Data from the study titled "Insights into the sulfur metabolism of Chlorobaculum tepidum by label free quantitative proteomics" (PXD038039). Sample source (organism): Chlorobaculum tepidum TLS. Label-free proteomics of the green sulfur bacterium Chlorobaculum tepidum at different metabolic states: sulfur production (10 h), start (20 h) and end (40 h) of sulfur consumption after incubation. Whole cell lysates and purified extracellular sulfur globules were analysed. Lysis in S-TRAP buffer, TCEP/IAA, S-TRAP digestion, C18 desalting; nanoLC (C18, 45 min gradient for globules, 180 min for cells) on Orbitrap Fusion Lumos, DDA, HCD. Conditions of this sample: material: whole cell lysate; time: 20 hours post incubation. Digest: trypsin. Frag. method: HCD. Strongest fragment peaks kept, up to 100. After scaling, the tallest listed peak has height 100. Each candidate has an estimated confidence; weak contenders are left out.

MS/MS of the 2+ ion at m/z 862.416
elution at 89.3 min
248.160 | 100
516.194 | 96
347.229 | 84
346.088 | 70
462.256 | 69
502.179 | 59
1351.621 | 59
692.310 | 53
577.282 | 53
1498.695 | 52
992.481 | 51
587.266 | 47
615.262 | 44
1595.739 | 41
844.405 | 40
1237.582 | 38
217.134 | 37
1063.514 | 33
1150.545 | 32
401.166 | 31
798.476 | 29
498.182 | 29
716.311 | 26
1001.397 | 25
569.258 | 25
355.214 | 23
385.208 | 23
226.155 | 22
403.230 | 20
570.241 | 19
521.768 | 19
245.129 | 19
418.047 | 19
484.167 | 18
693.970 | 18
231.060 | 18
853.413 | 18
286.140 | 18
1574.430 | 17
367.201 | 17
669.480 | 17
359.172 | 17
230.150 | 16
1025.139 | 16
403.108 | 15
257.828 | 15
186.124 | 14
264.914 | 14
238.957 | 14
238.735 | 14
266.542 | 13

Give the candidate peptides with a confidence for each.
KPFNSSAFQNAELDR (0.90)

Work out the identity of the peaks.
226.155 [b2], 355.214 [b3-H2O], 359.172 [PFN internal], 403.230 [y3], 853.413 [prec-H2O++], 992.481 [y8], 1063.514 [y9], 1150.545 [y10], 1237.582 [y11], 1351.621 [y12], 1498.695 [y13], 1595.739 [y14]

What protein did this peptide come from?
Peptide ABC transporter, periplasmic peptide-binding protein, putative (CT1420, Q8KCJ8), residues 493 to 507.

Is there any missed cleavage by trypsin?
The peptide contains none.

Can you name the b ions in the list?
b2.

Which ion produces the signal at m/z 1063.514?
At m/z 1063.514: y9, corresponding to the last 9 residues (AFQNAELDR), charge 1+.